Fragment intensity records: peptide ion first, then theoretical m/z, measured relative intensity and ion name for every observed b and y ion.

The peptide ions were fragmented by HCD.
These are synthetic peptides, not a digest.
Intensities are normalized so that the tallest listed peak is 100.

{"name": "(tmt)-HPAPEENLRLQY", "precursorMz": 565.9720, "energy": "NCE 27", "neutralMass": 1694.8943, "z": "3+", "mz_values": [182.081,232.645,268.163,310.140,316.690,367.229,381.211,445.732,464.282,502.754,535.319,559.296,579.325,581.299,637.346,665.344,692.409,693.888,757.917,761.414,806.452,935.495,1064.537,1161.590], "intensity_values": [6,5,23,1,1,46,6,4,5,4,100,1,7,93,3,3,4,3,9,2,8,14,9,23], "label": ["y1","b2^2+","b3^2+","y2","b4^2+","b1","b5^2+","b6^2+","b2","b7^2+","b3","b8^2+","y4","y9^2+","b9^2+","y11^2+","y5","b10^2+","b11^2+","b5","y6","y7","y8","y9"]}

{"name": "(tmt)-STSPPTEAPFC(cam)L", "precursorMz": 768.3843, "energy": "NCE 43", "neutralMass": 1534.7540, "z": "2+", "mz_values": [132.102,292.133,317.202,418.250,439.201,505.282,536.254,602.335,607.291,699.387,800.435,929.478,1000.515], "intensity_values": [4,68,17,31,5,100,9,3,2,1,15,43,16], "label": ["y1","y2","b1","b2","y3","b3","y4","b4","y5","b5","b6","b7","b8"]}

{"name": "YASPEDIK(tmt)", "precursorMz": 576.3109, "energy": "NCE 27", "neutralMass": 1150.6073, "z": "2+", "mz_values": [235.108,322.140,376.276,415.745,459.261,489.360,494.779,604.387,663.262,733.429,776.346,830.482,917.514], "intensity_values": [14,11,26,100,56,9,1,14,1,7,1,20,6], "label": ["b2","b3","y1","y5^2+","y6^2+","y2","y7^2+","y3","b6","y4","b7","y5","y6"]}

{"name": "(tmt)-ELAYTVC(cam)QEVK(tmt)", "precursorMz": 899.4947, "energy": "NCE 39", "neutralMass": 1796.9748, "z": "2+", "mz_values": [359.213,376.276,472.297,475.344,543.334,604.387,706.397,732.445,807.445,892.476,906.513,991.544,1066.544,1092.592,1194.603,1255.655,1323.645,1326.693,1439.777], "intensity_values": [100,100,83,39,94,23,45,16,46,31,20,13,11,21,9,19,11,13,8], "label": ["b1","y1","b2","y2","b3","y3","b4","y4","b5","y5","b6","y6","b7","y7","b8","y8","b9","y9","y10"]}

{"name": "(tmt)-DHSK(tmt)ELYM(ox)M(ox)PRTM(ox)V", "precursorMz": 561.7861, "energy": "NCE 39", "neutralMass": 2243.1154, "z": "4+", "mz_values": [118.086,241.632,285.148,309.520,345.197,352.534,366.169,390.229,444.583,463.777,482.256,493.595,522.270,528.298,569.288,584.840,619.323,626.992,666.372,739.889,766.359], "intensity_values": [5,19,12,23,22,100,1,35,11,16,12,6,2,65,2,37,20,2,15,2,3], "label": ["y1","b2^2+","b3^2+","b4^3+","b1","b5^3+","y3","b6^3+","b7^3+","b4^2+","b2","b8^3+","y4","b5^2+","b3","b6^2+","y5","b11^3+","b7^2+","b8^2+","y6"]}

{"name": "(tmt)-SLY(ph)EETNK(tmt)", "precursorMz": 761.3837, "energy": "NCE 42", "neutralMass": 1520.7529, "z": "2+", "mz_values": [317.202,376.276,430.286,490.319,591.366,673.316,720.409,802.359,849.452,931.401,1092.481,1146.492,1205.565], "intensity_values": [100,95,64,45,41,32,28,24,21,23,9,13,8], "label": ["b1","y1","b2","y2","y3","b3","y4","b4","y5","b5","y6","b7","y7"]}

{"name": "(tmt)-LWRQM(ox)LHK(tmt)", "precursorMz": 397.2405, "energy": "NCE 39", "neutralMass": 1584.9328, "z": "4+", "mz_values": [257.171,313.713,343.221,343.254,376.276,407.250,480.768,513.335,529.334,537.310,626.419,685.435], "intensity_values": [31,2,25,14,100,37,10,21,6,2,2,2], "label": ["y2^2+","y3^2+","b3^2+","b1","y1","b4^2+","b5^2+","y2","b2","b6^2+","y3","b3"]}

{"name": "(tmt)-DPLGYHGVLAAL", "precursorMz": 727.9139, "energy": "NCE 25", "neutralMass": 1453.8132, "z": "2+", "mz_values": [203.139,345.197,387.260,456.742,485.253,534.787,555.334,591.329,612.355,626.848,662.367,680.409,775.419,912.478,969.499,1068.568,1110.631], "intensity_values": [1,9,2,6,27,56,1,73,1,100,85,3,6,7,1,3,4], "label": ["y2","b1","y4","b6^2+","b7^2+","b8^2+","b3","b9^2+","b4","b10^2+","b11^2+","y7","b5","b6","b7","b8","y11"]}

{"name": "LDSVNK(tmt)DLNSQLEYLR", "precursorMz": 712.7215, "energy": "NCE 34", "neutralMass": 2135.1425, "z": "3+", "mz_values": [175.119,229.118,288.203,316.150,451.266,501.277,580.309,693.393,804.451,821.452,861.473,886.520,908.484,911.007,954.523,1001.547,1012.036,1022.527,1135.611,1250.638], "intensity_values": [73,100,33,60,47,20,53,80,47,33,87,13,73,13,40,20,20,87,20,20], "label": ["y1","b2","y2","b3","y3","b7^2+","y4","y5","y11^2+","y6","y12^2+","b6","y7","y13^2+","y14^2+","b7","y15^2+","y8","y9","y10"]}

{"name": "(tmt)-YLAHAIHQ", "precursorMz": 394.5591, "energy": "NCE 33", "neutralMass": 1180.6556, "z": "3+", "mz_values": [147.076,284.135,303.161,357.710,393.234,395.222,397.219,449.771,468.257,506.318,518.300,577.355,605.315,714.414,785.451,898.535], "intensity_values": [31,27,9,78,100,10,7,4,14,60,4,84,5,15,30,10], "label": ["y1","y2","y5^2+","b4^2+","b1","y7^2+","y3","b6^2+","y4","b2","b7^2+","b3","y5","b4","b5","b6"]}

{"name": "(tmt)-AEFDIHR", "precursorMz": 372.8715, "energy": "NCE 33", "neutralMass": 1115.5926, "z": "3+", "mz_values": [156.593,175.119,213.135,270.648,301.207,312.178,344.182,425.262,430.250,540.289,577.318,687.357,692.345,805.429], "intensity_values": [24,51,21,3,39,87,1,37,100,27,21,3,50,1], "label": ["y2^2+","y1","y3^2+","y4^2+","b1","y2","y5^2+","y3","b2","y4","b3","y5","b4","b5"]}